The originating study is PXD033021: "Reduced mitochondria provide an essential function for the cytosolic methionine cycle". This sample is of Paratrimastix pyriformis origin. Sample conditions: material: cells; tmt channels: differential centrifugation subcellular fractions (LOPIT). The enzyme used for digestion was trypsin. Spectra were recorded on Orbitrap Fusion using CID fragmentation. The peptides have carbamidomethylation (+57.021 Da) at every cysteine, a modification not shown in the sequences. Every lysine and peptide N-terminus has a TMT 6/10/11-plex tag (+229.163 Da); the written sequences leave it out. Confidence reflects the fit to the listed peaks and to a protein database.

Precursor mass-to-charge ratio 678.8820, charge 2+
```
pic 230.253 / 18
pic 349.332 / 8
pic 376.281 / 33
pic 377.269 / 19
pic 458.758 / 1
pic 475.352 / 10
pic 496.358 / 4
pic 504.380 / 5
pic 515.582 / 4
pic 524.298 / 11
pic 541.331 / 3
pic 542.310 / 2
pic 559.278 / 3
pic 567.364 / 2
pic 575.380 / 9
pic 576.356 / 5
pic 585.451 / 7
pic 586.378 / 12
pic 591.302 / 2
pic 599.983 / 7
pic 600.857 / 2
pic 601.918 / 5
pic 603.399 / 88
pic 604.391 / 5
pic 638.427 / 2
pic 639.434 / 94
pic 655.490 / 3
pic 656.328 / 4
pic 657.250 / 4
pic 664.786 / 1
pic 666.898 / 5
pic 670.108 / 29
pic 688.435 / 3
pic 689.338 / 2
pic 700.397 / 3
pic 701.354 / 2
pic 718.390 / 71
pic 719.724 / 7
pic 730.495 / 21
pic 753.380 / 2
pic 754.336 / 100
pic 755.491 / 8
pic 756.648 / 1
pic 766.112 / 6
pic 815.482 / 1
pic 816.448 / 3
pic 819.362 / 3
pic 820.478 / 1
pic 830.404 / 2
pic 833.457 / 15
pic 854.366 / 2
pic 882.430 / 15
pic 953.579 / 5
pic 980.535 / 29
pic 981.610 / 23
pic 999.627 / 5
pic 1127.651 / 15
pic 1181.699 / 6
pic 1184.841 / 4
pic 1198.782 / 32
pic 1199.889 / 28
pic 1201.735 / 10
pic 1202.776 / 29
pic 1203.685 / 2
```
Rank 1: FFDDQVK (confident)
Formula: C58[13C]8H99N11[15N]2O17 | Matched intensity: 37% | Bonds covered: 5 of 6 | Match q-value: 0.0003 | Protein's organism: Paratrimastix pyriformis | Order not shown by the fragments: none
Fragment assignments:
376.281,y1
475.352,y2
603.399,y3
833.457,y5
980.535,y6
524.298,b2
754.336,b4
882.430,b5
586.378,y3-NH3
700.397,y4-H2O
815.482,y5-H2O
816.448,y5-NH3